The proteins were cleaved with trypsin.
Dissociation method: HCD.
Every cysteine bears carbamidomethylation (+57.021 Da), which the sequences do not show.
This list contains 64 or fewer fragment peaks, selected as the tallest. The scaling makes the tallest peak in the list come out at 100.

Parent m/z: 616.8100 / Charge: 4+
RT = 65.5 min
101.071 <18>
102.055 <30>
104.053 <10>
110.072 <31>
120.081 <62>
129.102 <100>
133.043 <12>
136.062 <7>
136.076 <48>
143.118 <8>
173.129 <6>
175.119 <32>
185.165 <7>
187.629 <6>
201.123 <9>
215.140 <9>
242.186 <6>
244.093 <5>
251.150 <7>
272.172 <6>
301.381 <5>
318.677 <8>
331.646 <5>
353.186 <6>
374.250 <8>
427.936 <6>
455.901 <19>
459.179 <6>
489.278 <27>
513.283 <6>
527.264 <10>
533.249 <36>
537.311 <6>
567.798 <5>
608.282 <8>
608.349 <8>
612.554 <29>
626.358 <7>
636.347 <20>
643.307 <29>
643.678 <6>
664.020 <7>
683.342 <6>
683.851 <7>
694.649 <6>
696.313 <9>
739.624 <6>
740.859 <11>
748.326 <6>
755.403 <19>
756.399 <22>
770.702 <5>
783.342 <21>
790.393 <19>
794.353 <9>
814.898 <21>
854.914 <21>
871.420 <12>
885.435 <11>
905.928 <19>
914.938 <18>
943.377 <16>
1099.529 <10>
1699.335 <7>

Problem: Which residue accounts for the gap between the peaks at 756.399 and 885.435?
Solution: They sit 129.036 apart, and that matches glutamate (E) (residue mass 129.043).

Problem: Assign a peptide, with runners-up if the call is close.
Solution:
1. VREEEIEVDSRVADNSFDAKR | confident

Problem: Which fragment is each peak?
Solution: 175.119 y1 +R; 374.250 y3 +AK; 187.629 y3^2; 489.278 y4 +D; 636.347 y5 +F; 318.677 y5^2; 683.342 y12^2; 455.901 y12^3; 740.859 y13^2 +D; 790.393 y14^2 +V; 527.264 y14^3; 854.914 y15^2 +E; 643.307 b5; 756.399 b6 +I; 885.435 b7 +E; 1099.529 b9 +VD; 871.420 b15^2; 914.938 b16^2 +S; 353.186 y6-H2O^2; 120.081 b2-NH3^2; 905.928 b16-H2O^2; 612.554 precursor-NH3^4; 102.055 imm. E

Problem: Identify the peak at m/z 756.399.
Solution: The ion at m/z 756.399 is b6, corresponding to the first 6 residues (VREEEI), charge 1+.

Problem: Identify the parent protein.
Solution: Nucleolar and coiled-body phosphoprotein 1 (NOLC1, Q14978), residues 628 to 648.